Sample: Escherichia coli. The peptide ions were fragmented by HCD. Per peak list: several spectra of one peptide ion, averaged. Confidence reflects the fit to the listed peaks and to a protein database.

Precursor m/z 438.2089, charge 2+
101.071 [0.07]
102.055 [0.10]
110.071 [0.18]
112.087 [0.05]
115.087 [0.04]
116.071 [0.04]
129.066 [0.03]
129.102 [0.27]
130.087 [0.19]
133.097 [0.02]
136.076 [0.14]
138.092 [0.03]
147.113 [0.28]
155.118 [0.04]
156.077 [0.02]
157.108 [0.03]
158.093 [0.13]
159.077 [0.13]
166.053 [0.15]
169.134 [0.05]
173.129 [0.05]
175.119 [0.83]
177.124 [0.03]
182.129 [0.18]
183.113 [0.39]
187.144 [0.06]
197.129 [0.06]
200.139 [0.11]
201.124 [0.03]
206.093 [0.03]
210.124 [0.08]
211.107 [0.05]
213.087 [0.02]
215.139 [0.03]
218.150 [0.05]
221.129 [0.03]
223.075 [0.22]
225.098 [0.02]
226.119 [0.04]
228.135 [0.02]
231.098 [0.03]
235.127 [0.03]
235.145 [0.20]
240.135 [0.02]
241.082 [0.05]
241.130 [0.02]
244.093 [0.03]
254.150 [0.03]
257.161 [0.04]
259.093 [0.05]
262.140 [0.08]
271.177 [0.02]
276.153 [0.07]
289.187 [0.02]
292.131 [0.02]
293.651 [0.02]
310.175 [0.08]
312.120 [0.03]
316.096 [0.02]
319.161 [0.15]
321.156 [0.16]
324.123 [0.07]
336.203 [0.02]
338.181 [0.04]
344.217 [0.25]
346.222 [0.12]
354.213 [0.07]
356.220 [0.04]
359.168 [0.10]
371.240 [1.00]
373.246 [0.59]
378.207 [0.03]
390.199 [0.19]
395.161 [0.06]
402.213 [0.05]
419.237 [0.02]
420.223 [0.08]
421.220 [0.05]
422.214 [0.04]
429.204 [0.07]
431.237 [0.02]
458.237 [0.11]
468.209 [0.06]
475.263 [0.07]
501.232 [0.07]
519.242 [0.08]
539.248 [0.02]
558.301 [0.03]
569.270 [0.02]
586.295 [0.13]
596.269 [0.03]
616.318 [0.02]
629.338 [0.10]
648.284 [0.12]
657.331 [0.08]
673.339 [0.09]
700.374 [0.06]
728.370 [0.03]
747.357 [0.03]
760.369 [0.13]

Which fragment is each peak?
- 101.071: a1
- 102.055: immonium E
- 129.102: y1-18
- 130.087: y1-17
- 147.113: y1
- 200.139: a2
- 210.124: b2-18
- 211.107: b2-17
- 228.135: b2
- 262.140: y2
- 319.161: y3
- 390.199: y4
- 429.204: prec-18^2
- 468.209: b4-18
- 501.232: y5-18
- 519.242: y5
- 539.248: b5-18
- 596.269: b6-18
- 648.284: y6
- 747.357: y7

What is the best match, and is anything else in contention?
QVEEAGDK
Est. probability: 99%

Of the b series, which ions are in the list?
b2.

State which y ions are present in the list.
y1, y2, y3, y4, y5, y6 and y7.

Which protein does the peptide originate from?
Chaperone protein DnaK (dnaK, P0A6Y8), residues 549 to 556.